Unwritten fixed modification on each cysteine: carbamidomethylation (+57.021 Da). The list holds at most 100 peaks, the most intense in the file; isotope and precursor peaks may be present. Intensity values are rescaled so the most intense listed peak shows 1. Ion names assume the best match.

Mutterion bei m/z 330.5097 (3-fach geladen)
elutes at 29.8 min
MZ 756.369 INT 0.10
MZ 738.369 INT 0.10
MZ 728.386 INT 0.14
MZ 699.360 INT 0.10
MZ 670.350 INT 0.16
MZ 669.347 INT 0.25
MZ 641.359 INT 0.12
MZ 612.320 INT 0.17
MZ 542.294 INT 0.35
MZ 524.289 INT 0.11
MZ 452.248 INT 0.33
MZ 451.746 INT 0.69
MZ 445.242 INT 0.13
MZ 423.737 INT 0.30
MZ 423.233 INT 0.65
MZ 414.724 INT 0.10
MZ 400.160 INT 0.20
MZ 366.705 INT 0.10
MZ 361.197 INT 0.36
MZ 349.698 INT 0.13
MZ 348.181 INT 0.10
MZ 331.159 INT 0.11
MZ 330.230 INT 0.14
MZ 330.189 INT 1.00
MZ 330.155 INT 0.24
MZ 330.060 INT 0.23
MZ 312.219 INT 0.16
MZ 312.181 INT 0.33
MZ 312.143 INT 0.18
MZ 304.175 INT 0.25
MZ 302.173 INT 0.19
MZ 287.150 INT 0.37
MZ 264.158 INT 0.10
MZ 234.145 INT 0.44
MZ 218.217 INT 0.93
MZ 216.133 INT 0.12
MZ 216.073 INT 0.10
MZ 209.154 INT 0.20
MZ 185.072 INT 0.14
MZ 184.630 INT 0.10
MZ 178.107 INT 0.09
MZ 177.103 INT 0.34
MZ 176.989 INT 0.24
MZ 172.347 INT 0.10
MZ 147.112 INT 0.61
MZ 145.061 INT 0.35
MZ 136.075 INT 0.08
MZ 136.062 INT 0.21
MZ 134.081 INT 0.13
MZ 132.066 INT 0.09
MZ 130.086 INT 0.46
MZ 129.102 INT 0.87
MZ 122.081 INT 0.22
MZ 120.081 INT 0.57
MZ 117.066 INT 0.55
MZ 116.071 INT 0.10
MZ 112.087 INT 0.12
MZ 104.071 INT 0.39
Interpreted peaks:
ion	m/z
y1 +K	147.112
y2 +S	234.145
y3 +N	348.181
y4 +P	445.242
y5 +P	542.294
y6^2 +R	349.698
y7^2 +F	423.233
y8^2 +G	451.746
b2 +SG	145.061
b7	756.369
y1-H2O	129.102
y1-NH3	130.086
y2-H2O	216.133
y5-H2O	524.289
y7-NH3^2	414.724
b7-H2O	738.369
a2	117.066
a7	728.386
internal-FR	304.175
internal-GFR	361.197
immonium R-NH3	112.087
immonium F	120.081
y7^2 13C	423.737
y8^2 13C	452.248
Interpretation: SGFRPPNSK (99%)
Molecular formula: C43H68N14O13 | Theoretical neutral mass: 988.5090 Da | Error: -1.8 ppm | Share of listed intensity explained: 51%

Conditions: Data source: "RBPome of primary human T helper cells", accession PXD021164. The specimen is from Homo sapiens. The sample: material: induced regulatory CD4+ T cells; treatment: UV crosslinking; extract: oligo-dT RNA interactome capture eluate, RNase treated. Digestion enzyme: trypsin. Recorded with HCD fragmentation (instrument: Q Exactive HF).